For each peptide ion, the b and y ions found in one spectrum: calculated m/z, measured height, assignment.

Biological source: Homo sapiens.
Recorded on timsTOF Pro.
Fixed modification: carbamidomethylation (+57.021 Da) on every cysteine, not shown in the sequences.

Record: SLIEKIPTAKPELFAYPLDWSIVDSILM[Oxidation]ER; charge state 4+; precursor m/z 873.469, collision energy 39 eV
(1064.0905 100) [b19^2];
(764.3971 94) [y6];
(564.2810 83) [y4];
(304.1616 71) [y2];
(978.4924 62) [y8];
(546.2919 53) [y9^2];
(953.5666 49) [b9];
(684.4291 45) [b6];
(819.9769 45) [b15^2];
(1200.6461 44) [b21^2];
(879.4241 39) [y7];
(677.3651 31) [y5];
(950.0350 27) [b17^2];
(1178.6085 22) [y10];
(451.1969 17) [y3];
(901.5085 7) [b16^2]

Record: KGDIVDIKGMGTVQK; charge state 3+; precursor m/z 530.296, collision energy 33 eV
(414.2347 100) [b4];
(301.1506 95) [b3];
(848.4659 95) [y8];
(628.3301 94) [b6];
(532.3090 81) [y5];
(720.3709 66) [y7];
(961.5499 53) [y9];
(741.4141 50) [b7];
(529.2892 37) [b10^2];
(371.2107 9) [b7^2]

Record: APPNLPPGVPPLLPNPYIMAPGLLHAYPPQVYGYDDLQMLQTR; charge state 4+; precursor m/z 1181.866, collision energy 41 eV
(493.2769 100) [b5];
(751.8508 74) [y12^2];
(1338.1680 64) [y23^2];
(962.4671 62) [y16^2];
(648.3497 52) [y5];
(404.2252 49) [y3];
(687.3824 49) [b7];
(1439.2068 49) [y25^2];
(843.4723 47) [b9];
(1289.6416 45) [y22^2];
(1263.7460 43) [b13];
(1150.6619 39) [b12];
(517.3093 36) [y4];
(1401.2642 30) [b27^2];
(1474.8417 30) [b15];
(776.4083 24) [y6];
(889.4924 21) [y7]

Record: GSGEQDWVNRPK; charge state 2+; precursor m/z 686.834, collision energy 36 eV
(613.3780 100) [y5];
(331.1248 80) [b4];
(574.2103 70) [b6];
(400.2667 58) [y3];
(914.4843 49) [y7];
(799.4573 44) [y6];
(514.3096 43) [y4];
(459.1834 43) [b5];
(1042.5428 42) [y8];
(1171.5854 39) [y9];
(859.3581 37) [b8];
(760.2897 29) [b7];
(1129.5021 22) [b10]

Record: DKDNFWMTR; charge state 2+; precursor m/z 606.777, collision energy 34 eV
(593.2864 100) [y4];
(969.4247 89) [y7];
(473.1991 85) [b4];
(854.3978 52) [y6];
(740.3549 47) [y5];
(407.2071 42) [y3]

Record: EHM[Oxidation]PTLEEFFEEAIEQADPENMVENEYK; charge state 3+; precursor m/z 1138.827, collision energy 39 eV
(1142.9994 100) [y19^2];
(803.8401 74) [b13^2];
(860.3821 69) [b14^2];
(1081.9648 66) [b18^2];
(1024.4513 65) [b17^2];
(988.9327 56) [b16^2];
(912.4131 54) [y7];
(768.3216 49) [b12^2];
(1252.5514 48) [y10];
(703.8003 46) [b11^2];
(682.3043 46) [y5];
(783.8407 44) [y13^2];
(1130.4823 44) [b9];
(848.3619 35) [y14^2];
(439.2187 31) [y3];
(1026.4561 27) [y8];
(310.1761 22) [y2];
(1317.5542 22) [b22^2];
(854.3713 16) [b7];
(1004.9438 7) [y17^2]

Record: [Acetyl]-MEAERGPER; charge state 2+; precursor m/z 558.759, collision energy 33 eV
(942.3986 100) [b8];
(303.1009 85) [b2];
(814.4166 71) [y7];
(743.3795 70) [y6];
(659.2817 66) [b5];
(458.2358 60) [y4];
(503.1806 42) [b4]